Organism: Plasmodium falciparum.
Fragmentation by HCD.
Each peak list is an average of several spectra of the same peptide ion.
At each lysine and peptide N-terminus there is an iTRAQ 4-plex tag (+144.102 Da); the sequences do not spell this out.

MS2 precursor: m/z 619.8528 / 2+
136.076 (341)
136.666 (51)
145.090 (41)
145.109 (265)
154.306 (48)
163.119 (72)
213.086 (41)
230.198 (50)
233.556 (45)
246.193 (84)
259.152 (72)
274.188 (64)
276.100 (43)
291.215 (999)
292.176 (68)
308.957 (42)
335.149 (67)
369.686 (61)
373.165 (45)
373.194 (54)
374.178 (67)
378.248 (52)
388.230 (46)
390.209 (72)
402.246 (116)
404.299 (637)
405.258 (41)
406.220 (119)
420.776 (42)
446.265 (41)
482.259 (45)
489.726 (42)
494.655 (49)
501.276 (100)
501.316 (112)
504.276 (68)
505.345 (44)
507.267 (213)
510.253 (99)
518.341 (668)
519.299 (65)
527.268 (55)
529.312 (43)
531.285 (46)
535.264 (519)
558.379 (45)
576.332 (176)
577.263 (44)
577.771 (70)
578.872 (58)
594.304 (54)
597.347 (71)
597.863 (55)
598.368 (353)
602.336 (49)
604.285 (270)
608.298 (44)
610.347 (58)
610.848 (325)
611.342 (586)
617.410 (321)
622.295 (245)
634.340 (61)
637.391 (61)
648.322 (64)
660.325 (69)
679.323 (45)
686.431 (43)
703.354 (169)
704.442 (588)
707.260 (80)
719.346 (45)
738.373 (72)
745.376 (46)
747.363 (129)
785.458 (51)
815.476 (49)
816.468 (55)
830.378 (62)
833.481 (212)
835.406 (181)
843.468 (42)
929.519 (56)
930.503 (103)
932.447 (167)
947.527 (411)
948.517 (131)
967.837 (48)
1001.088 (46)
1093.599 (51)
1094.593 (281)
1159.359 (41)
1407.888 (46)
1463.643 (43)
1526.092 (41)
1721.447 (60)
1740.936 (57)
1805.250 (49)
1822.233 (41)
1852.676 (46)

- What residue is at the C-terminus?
  Lysine, written K.

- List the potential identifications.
  FNESVNLK (0.99)

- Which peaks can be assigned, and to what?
  intact tag (145.109) | y_1-NH3 (274.188) | y_1 (291.215) | b_1 (292.176) | y_2 (404.299) | b_2 (406.220) | y_3-NH3 (501.316) | a_3 (507.267) | y_3 (518.341) | b_3 (535.264) | a_4 (594.304) | b_4-H2O (604.285) | precursor-H2O++ (610.848) | precursor-NH3++ (611.342) | y_4 (617.410) | b_4 (622.295) | y_5-H2O (686.431) | b_5-H2O (703.354) | y_5 (704.442) | y_6-H2O (815.476) | y_6 (833.481) | b_6 (835.406) | y_7-H2O (929.519) | y_7 (947.527) | y_7 iso1 (948.517)

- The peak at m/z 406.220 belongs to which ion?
  m/z 406.220 corresponds to b_2, i.e. the first 2 residues (FN), charge 1+.

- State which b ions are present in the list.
  b1, b2, b3, b4 and b6.

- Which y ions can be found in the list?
  y1, y2, y3, y4, y5, y6 and y7.